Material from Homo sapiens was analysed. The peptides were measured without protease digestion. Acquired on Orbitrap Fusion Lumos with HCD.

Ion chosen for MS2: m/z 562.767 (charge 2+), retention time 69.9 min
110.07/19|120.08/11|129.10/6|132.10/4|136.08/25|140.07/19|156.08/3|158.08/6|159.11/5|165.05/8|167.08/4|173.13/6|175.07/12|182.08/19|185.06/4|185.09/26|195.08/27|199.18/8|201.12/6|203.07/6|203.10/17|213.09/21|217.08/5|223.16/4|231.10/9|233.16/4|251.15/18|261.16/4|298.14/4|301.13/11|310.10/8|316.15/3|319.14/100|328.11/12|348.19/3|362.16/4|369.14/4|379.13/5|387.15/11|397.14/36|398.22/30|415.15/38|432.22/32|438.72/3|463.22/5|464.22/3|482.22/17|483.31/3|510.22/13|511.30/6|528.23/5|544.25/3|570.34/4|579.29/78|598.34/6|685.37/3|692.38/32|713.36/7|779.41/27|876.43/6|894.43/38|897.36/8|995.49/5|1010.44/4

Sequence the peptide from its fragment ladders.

For the precursor at m/z 562.767 in charge state 2+, the neutral mass is 1123.519 Da.

From a start of water plus a proton (19.018), the y ions read from the C-terminal end:
y1 182.08: +163.06 = Y
y2 319.14: +137.06 = H
y3 432.22: +113.08 = L/I
y4 579.29: +147.07 = F
y5 692.38: +113.09 = L/I
y6 779.41: +87.03 = S
y7 894.43: +115.02 = D
y8 995.49: +101.06 = T
Going from the last y ion to the whole peptide (MH+): 129.04 = E

The matched sequence, ETDSLFLHY, has a theoretical mass of 1123.519 Da. Caveat: nothing in these steps tells L from I.

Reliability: 0.99
Peaks accounted for:
110.07 H immonium
120.08 F immonium
136.08 Y immonium
173.13 int(SL-CO)
175.07 int(DS-CO)
182.08 y1
185.06 int(DS-H2O)
201.12 int(SL)
203.07 int(DS)
203.10 a2
213.09 b2-H2O
217.08 int(TD)
223.16 int(LH-CO)
231.10 b2
233.16 int(LF-CO)
251.15 int(LH)
261.16 int(LF)
298.14 int(DSL-H2O)
301.13 y2-H2O
316.15 int(DSL)
319.14 y2
328.11 b3-H2O
348.19 int(SLF)
398.22 int(FLH)
415.15 b4-H2O
432.22 y3
438.72 y7-H2O++
463.22 int(DSLF)
511.30 int(LFLH)
528.23 b5-H2O
579.29 y4
692.38 y5
779.41 y6
876.43 y7-H2O
894.43 y7
995.49 y8